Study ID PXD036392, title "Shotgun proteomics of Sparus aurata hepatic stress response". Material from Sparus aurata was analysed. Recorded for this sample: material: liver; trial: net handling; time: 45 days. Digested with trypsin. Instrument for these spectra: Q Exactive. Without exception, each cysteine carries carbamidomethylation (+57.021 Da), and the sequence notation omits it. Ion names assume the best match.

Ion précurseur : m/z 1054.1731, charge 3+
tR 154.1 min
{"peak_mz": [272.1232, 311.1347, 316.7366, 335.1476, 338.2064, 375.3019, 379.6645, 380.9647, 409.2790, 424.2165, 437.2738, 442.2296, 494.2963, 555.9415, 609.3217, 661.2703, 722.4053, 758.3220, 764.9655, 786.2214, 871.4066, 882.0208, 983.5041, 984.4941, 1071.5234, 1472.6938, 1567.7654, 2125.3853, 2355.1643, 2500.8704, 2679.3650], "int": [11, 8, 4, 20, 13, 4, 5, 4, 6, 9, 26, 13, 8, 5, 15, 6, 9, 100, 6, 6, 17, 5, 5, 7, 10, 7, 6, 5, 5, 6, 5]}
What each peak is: 335.1476 is y2, 661.2703 is y5, 758.3220 is y6, 379.6645 is y6 2+, 871.4066 is y7, 984.4941 is y8, 1071.5234 is y9, 338.2064 is b3, 437.2738 is b4, 494.2963 is b5, 609.3217 is b6, 722.4053 is b7, 409.2790 is a4, 272.1232 is internal VGD
Likeliest peptide: (pyro)-QILVGDIGETVEDPYACFVSLLPPNDCR
Estimated confidence: highly likely, 90%
Modifications: cyclisation to pyroglutamate on the N-terminus
Elemental formula: C139H214N34O46S2
Calculated monoisotopic mass: 3159.4893 Da
Share of listed intensity explained: 71%
Observed mass: 3159.497 Da
Order not fixed by the main ion series: Q1-L3, G8-V19, P24-D26, C27-R28